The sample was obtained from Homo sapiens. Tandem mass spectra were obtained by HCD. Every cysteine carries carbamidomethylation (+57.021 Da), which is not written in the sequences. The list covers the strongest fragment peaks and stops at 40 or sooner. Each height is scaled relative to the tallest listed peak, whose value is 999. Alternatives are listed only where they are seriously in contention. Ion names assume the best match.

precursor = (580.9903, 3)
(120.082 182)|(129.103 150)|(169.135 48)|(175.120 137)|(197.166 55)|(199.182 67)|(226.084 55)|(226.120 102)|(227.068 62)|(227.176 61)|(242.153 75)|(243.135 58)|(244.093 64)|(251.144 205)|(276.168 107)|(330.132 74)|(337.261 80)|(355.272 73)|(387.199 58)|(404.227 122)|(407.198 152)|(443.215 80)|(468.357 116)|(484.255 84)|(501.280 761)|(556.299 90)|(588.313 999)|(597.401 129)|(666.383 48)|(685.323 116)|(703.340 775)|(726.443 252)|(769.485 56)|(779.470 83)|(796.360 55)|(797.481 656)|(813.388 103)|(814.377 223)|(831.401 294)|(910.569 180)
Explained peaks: b3-18^2 at 169.135, y1 at 175.120, int. LL-28 at 199.182, int. PQ at 226.120, int. LL at 227.176, int. LQ at 242.153, int. LE at 243.135, int. QD at 244.093, y4^2 at 251.144, y2 at 276.168, int. EEA at 330.132, b3-18 at 337.261, b3 at 355.272, y3-17 at 387.199, y3 at 404.227, y7-18^2 at 407.198, int. LEEA at 443.215, b4 at 468.357, y4-17 at 484.255, y4 at 501.280, y5 at 588.313, b5 at 597.401, y6-18 at 685.323, y6 at 703.340, b6 at 726.443, a7 at 769.485, b7-18 at 779.470, b7 at 797.481, y7-18 at 813.388, y7-17 at 814.377, y7 at 831.401, b8 at 910.569
Suggested sequence: KLLLEEALQDSPQTR (confident)
PTMs: none
Calculated mass: 1739.9418 Da
Backbone bonds with an ion: 12 of 14
Source protein: DCC-interacting protein 13-beta (APPL2, Q8NEU8)
Location: 6-20
Observed mass: 1739.949 Da
Stretches of unproven order: K1-L3